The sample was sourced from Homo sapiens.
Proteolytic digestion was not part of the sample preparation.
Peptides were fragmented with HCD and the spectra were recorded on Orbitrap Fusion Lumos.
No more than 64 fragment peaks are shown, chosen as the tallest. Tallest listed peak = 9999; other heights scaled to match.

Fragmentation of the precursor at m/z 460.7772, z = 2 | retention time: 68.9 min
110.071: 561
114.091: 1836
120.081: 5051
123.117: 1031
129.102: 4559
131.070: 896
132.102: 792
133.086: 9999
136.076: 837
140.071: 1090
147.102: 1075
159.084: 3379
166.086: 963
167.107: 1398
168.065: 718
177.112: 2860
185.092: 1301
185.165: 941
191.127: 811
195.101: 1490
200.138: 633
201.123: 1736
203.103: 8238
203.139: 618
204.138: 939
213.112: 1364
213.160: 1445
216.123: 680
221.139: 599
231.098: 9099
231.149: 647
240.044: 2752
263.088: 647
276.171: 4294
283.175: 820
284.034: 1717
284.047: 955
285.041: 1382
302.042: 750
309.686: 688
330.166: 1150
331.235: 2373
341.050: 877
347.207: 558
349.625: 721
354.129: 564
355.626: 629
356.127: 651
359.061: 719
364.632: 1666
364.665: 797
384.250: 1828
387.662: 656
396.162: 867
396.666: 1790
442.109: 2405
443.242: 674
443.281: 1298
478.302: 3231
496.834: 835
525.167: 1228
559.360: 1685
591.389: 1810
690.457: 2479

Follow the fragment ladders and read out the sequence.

The precursor at m/z 460.7772 with charge 2+ has a neutral mass of 919.540 Da.

y ladder, starting at 19.018 for water plus a proton, read from the C-terminus:
y1 132.102: +113.084 = L/I
y2 203.139: +71.037 = A
y3 331.235: +128.096 = K
y4 478.302: +147.067 = F
y5 591.389: +113.087 = L/I
y6 690.457: +99.068 = V
Taking the last y ion from MH+ leaves 230.09 = a mass that would fit E + T, or M + V

Start at 1.007 (a proton) and follow the b series from the N-terminus:
b2 231.098: +230.091 = a mass that would fit E + T, or M + V
b3 330.166: +99.068 = V

Sequence with mass gaps: <gap 230.091>VLFKAL. Leu and Ile weigh the same, so both are written L.

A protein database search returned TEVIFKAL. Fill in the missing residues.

The gap of 230.091 is TE, calculated 230.090.
Total: 919.538 Da calculated, 919.540 Da from the precursor.

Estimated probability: 0.99
What each peak is: 114.09 (y1-H2O); 120.08 (immonium F); 132.10 (y1); 203.10 (a2); 203.14 (y2); 231.10 (b2); 330.17 (b3); 331.24 (y3); 347.21 (internal-FKA); 478.30 (y4); 591.39 (y5); 690.46 (y6)